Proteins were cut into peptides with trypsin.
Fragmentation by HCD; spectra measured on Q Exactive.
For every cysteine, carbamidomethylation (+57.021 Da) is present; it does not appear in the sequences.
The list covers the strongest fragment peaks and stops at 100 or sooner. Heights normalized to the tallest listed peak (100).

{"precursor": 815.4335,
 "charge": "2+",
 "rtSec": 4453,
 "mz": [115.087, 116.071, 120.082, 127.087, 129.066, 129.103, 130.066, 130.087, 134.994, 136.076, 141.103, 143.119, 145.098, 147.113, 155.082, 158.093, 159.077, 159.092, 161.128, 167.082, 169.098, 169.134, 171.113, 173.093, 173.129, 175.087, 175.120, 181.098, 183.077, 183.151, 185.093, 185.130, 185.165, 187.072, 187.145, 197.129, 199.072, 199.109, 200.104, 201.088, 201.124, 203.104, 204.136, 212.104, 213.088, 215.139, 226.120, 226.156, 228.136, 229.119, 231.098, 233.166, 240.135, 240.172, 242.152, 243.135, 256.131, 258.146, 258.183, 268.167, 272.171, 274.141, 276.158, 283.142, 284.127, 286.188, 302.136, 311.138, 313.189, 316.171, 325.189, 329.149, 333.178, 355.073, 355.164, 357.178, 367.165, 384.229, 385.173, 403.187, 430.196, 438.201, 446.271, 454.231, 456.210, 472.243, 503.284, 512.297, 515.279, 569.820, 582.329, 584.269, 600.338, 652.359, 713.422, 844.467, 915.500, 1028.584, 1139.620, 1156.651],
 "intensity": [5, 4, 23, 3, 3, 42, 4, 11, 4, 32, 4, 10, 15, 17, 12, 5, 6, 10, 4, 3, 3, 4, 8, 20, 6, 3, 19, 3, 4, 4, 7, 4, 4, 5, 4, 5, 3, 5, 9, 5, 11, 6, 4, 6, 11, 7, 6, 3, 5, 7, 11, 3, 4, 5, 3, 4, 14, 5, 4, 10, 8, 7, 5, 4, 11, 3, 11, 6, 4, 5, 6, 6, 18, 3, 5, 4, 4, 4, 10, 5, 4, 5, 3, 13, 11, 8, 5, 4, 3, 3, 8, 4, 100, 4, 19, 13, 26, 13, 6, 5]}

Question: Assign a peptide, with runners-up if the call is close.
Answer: TATEAQLAMLPGIGEK
ID confidence: almost certain
Other possibilities: none close

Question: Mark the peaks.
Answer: y1-H2O = 129.103, y1-NH3 = 130.087, int(GI-CO) = 143.119, a2 = 145.098, y1 = 147.113, b2-H2O = 155.082, int(GE-CO) = 159.077, int(GI) = 171.113, b2 = 173.093, int(EA-H2O) = 183.077, int(LA) = 185.130, int(GE) = 187.072, int(AQ) = 200.104, int(EA) = 201.088, int(TE-CO) = 203.104, int(TE-H2O) = 213.088, int(GIG) = 228.136, int(TE) = 231.098, int(QL) = 242.152, b3-H2O = 256.131, y2-H2O = 258.146, int(LPG) = 268.167, b3 = 274.141, y2 = 276.158, int(ATE-H2O) = 284.127, int(ATE) = 302.136, int(EAQ-H2O) = 311.138, int(AQL) = 313.189, int(LAM) = 316.171, int(PGIG) = 325.189, int(EAQ) = 329.149, y3 = 333.178, int(GIGE) = 357.178, int(AQLA) = 384.229, b4-H2O = 385.173, b4 = 403.187, int(TEAQ) = 430.196, int(PGIGE) = 454.231, b5-H2O = 456.210, y5 = 503.284, y11-H2O(2+) = 569.820, y6-H2O = 582.329, b6-H2O = 584.269, y6 = 600.338, y7 = 713.422, y8 = 844.467, y9 = 915.500, y10 = 1028.584, y11-NH3 = 1139.620, y11 = 1156.651

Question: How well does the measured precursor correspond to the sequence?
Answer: Calculated m/z: 815.4295; error: +5.0 ppm.

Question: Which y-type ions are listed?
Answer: y1, y2, y3, y5, y6, y7, y8, y9, y10 and y11.

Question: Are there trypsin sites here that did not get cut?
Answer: Count: 0.